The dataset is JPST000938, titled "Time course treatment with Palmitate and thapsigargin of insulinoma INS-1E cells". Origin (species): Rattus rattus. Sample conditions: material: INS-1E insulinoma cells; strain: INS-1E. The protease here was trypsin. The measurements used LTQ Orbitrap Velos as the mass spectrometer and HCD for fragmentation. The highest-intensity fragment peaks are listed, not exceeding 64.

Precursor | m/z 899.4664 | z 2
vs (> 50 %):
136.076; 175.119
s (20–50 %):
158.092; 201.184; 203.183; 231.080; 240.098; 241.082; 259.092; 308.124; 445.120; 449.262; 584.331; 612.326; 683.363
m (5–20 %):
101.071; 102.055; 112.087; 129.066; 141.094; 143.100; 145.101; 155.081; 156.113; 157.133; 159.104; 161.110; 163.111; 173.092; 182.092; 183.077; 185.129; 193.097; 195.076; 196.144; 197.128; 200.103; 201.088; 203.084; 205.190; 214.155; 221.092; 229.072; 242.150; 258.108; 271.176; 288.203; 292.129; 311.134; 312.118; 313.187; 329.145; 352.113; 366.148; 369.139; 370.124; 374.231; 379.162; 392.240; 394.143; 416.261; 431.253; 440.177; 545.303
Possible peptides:
#1 (itraq8)-SGYAIQAEEEQLR (99%)
Modified residues: an iTRAQ 8-plex tag on the N-terminus
Calculated monoisotopic mass: 1796.9211 Da
Share of listed intensity explained: 41%
Backbone bonds with an ion: 8 of 12
Protein: Nuclear pore complex protein Nup54 (Nup54, P70582)
Protein positions: 402-414
Residues whose order the peaks leave open: I5-E9
Assigned peaks:
- y1 +R, 175.119
- y2 +L, 288.203
- y3 +Q, 416.261
- y4 +E, 545.303
- b1 +(itraq8)-S, 392.240
- b2 +G, 449.262
- b3 +Y, 612.326
- b4 +A, 683.363
- y1-NH3, 158.092
- y2-NH3, 271.176
- b2-H2O, 431.253
- a3, 584.331
- int(GYA), 292.129
- int(QAE-H2O), 311.134
- int(AIQ), 313.187
- int(QAE), 329.145
- imm. Q, 101.071
- imm. E, 102.055
- imm. R-NH3, 112.087
- imm. Y, 136.076